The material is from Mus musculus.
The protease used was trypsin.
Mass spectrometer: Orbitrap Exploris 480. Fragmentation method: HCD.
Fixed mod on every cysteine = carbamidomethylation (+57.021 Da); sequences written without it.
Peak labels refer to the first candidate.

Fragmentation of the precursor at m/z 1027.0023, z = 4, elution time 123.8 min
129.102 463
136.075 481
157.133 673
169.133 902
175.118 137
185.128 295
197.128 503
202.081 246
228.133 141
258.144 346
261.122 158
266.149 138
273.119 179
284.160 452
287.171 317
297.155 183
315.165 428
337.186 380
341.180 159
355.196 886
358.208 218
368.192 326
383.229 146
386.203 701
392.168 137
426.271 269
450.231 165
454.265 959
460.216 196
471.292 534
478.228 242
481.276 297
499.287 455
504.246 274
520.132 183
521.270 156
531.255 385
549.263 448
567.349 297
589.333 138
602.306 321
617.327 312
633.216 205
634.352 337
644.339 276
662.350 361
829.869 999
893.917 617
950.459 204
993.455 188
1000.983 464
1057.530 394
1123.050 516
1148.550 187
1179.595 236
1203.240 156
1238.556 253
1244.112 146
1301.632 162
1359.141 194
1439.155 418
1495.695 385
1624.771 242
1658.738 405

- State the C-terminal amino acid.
  R, that is, arginine.

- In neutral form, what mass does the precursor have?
  The calculation (m/z − 1.00728) × 4 returns 4103.980 Da.

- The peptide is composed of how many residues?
  The peptide is 39 residues long.

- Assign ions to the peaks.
  immonium Y 136.075; a2 157.133; int PV-28 169.133; y1 175.118; b2 185.128; int PV 197.128; int SGG 202.081; int GGL 228.133; int LSG 258.144; int YP 261.122; int PVS-18 266.149; int PVS 284.160; int LSGG 315.165; int PVSA 355.196; a5 358.208; b5-18 368.192; b5 386.203; y3 392.168; int PVSAV 454.265; a6 471.292; b6-18 481.276; b6 499.287; int CDDE 520.132; int PVSAVL 567.349; y5 602.306; a7 634.352; b7-18 644.339; b7 662.350; y16(2+) 829.869; y17(2+) 893.917; y18(2+) 950.459; y9 993.455; y19(2+) 1000.983; y20(2+) 1057.530; y21(2+) 1123.050; y32(3+) 1148.550; y22(2+) 1179.595; y12 1238.556; y23(2+) 1244.112; y24(2+) 1301.632; y25(2+) 1359.141; y26(2+) 1439.155; y27(2+) 1495.695; y16 1658.738

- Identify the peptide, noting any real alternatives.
  ALSGGLYPVSAVLCDDEIMLTIKPGEHGSTYGGNPLGCR (confidence 99%)

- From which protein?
  Ornithine aminotransferase, mitochondrial (Oat, P29758), residues 293 to 331.